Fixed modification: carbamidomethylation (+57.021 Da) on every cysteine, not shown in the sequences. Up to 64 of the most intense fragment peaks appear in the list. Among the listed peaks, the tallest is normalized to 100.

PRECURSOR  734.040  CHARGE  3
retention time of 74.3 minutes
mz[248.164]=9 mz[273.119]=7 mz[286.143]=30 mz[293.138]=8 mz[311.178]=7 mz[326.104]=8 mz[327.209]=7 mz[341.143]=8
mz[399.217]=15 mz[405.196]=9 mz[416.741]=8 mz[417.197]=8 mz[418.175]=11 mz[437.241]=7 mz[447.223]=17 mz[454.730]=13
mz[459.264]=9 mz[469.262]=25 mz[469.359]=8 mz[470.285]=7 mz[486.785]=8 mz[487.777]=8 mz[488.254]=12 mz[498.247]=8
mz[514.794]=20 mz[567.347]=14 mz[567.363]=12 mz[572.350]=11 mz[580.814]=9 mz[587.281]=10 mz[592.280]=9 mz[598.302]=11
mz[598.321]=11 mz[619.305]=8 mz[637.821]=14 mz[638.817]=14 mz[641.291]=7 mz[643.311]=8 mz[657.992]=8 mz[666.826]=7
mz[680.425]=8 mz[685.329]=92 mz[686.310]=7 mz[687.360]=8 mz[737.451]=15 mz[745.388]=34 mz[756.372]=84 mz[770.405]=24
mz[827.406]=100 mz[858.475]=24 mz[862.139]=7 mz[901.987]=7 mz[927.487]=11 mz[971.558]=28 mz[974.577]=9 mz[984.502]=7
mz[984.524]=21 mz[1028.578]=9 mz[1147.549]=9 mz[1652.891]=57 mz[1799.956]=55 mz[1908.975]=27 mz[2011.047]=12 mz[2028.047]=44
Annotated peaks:
- y7-18^2+, 405.196
- y8-18^2+, 454.730
- b10^2+, 514.794
- internal PDKII, 567.347
- b12^2+, 637.821
- y5, 685.329
- b13^2+, 687.360
- b7, 745.388
- b8, 858.475
- b9, 971.558
- b10, 1028.578
- y17, 1908.975
ID: AGYPDKIIIGMDVAASEFFK[Formyl] - 25% / AGYPDKIIIGMDVAAS[Formyl]EFFK - 15%

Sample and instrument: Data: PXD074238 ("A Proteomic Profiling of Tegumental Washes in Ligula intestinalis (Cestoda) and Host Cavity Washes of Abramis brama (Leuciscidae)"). Sample conditions: extract: PBS wash with protease inhibitors. The protease used was trypsin. Source instrument: timsTOF Pro.